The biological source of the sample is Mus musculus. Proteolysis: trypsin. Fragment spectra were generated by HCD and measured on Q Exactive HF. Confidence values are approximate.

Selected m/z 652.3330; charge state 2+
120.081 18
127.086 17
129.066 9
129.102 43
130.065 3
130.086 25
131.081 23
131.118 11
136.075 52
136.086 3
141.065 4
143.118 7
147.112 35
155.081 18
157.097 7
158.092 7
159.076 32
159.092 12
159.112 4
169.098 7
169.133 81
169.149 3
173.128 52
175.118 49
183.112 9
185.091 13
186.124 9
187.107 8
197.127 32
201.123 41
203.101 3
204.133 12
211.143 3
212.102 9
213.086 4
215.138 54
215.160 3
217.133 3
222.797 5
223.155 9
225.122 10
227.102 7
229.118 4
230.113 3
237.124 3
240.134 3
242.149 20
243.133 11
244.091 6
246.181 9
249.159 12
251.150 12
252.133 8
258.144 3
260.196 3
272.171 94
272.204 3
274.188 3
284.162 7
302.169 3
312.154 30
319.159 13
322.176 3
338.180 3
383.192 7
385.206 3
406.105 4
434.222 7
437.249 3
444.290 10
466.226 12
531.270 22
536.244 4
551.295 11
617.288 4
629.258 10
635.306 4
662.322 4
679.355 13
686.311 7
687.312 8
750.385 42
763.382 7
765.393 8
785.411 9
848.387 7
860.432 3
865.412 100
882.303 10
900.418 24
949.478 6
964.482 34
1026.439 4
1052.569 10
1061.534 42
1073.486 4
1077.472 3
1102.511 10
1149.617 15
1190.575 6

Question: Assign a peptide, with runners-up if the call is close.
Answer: ELPVN[+0.9840]AQNYVR
Estimated probability: 99%

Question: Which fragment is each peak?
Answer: 865.412 y7, 215.138 a2, 136.075 immonium Y, 175.118 y1, 750.385 y6, 1061.534 y9, 964.482 y8, 312.154 internal PVN[+0.9840], 531.270 y9^2+, 679.355 y5, 551.295 y4, 243.133 b2, 225.122 b2-18, 158.092 y1-17, 383.192 internal PVN[+0.9840]A, 848.387 y7-17, 662.322 y5-17, 437.249 y3, 322.176 b3-18, 274.188 y2